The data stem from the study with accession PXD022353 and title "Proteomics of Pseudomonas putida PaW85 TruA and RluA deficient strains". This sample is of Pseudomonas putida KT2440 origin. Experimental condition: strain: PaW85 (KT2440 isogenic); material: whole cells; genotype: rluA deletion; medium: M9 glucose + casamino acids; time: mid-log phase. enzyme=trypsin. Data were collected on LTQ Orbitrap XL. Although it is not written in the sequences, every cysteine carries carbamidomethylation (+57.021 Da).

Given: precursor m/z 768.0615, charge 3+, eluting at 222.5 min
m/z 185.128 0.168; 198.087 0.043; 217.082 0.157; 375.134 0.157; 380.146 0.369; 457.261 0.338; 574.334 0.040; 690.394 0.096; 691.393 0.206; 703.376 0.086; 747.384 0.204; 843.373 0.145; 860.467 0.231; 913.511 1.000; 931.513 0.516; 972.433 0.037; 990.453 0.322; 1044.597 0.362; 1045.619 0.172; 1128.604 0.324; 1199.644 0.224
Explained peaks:
- y5, 574.334
- y6, 703.376
- y8, 913.511
- y8(2+), 457.261
- y11, 1128.604
- y12, 1199.644
- b2, 185.128
- b10, 990.453
- b10-H2O, 972.433
Ranking: {"ALSAADGEQFLAGSAPLEGWIAK": "highly likely, 90%"}
Mods: none | Formula: C104H160N26O33 | Calculated monoisotopic mass: 2301.1641 Da | Error: -0.6 ppm | Matched intensity: 49% | Bond coverage: 7 of 22 | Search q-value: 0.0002 | Residues the ladder does not order: A1-L2, S3-F10, G13-A15, P16-L17, G19-K23
Probably mixed in: SEYLLALADTLEAK, 2+, precursor 768.91. Ions: b2 217.082, b3 380.146, y7 747.384, y8 860.467, y9 931.513, y10 1044.597